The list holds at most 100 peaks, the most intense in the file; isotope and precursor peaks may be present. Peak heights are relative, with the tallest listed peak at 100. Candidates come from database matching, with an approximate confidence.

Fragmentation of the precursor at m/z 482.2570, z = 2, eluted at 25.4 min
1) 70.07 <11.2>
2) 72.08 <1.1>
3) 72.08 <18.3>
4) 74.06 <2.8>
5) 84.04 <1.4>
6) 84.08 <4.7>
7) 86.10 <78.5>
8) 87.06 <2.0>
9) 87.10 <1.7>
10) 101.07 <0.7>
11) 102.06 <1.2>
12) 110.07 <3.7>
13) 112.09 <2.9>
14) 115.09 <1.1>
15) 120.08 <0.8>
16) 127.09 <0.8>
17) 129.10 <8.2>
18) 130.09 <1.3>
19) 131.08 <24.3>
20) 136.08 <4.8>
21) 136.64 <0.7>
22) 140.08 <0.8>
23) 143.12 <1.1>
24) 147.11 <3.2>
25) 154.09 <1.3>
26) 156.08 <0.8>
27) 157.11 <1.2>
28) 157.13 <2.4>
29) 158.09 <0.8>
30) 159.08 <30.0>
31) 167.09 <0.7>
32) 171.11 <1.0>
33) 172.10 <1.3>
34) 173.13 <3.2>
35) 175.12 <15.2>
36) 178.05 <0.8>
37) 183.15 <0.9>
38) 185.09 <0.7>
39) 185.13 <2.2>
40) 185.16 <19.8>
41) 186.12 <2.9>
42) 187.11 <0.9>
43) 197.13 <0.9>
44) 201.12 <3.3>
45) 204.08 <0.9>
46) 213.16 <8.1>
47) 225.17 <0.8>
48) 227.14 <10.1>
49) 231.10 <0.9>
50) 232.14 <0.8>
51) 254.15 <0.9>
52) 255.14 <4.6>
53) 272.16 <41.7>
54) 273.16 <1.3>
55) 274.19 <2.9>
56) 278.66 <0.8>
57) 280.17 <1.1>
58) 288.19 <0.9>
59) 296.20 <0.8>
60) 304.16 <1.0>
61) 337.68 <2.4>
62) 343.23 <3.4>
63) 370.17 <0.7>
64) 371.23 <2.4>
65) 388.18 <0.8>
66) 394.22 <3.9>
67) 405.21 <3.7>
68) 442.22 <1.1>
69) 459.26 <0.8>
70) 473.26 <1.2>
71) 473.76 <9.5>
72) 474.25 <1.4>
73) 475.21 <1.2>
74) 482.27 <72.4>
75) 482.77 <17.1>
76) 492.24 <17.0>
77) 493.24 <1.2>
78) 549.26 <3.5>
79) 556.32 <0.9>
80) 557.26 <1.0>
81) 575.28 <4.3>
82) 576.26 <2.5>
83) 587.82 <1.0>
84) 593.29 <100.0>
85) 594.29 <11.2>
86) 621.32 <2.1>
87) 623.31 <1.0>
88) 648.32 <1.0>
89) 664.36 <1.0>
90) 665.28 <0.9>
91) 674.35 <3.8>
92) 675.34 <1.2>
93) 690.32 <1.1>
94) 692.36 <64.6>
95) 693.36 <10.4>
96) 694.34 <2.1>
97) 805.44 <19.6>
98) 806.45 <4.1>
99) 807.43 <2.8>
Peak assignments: y1 = 175.12, y2 = 304.16, y3 = 405.21, y4 = 492.24, y5 = 593.29, y6 = 692.36, y7 = 805.44, b2 = 159.08, b3 = 272.16, b4 = 371.23, y1-H2O = 157.11, y1-NH3 = 158.09, y3-NH3 = 388.18, y4-NH3 = 475.21, y5-H2O = 575.28, y5-NH3 = 576.26, y6-H2O = 674.35, y6-H2O++ = 337.68, y7-H2O++ = 394.22, b3-H2O = 254.15, a2 = 131.08, a4 = 343.23, prec-H2O++ = 473.26, int AL-CO = 157.13, int VT-CO = 173.13, int AL = 185.13, int LV-CO = 185.16, int VT = 201.12, int LV = 213.16, int TE = 231.10, immonium V = 72.08, immonium T = 74.06, immonium E-H2O = 84.04, immonium L/I = 86.10, immonium E = 102.06, immonium R-NH3 = 112.09, immonium L/I M+1 = 87.10, b3 M+1 = 273.16, y5 M+1 = 594.29, y6 M+1 = 693.36, y7 M+1 = 806.45
Sequence: SALVTSTER
Chance of being right: 0.99
Modifications: none; Elemental formula: C39H70N12O16; Error: -4.0 ppm; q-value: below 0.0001; Protein match: HAD family hydrolase (RAM_25030, A0A9R0UA51); Protein's organism: Amycolatopsis mediterranei; Neutral mass: 962.499 Da; Stretches of unproven order: S1-A2

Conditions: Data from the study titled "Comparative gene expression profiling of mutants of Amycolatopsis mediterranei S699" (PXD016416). Source species: Amycolatopsis mediterranei S699. Conditions of this sample: material: cells. Proteolysis: trypsin. Analysis was carried out on Q Exactive.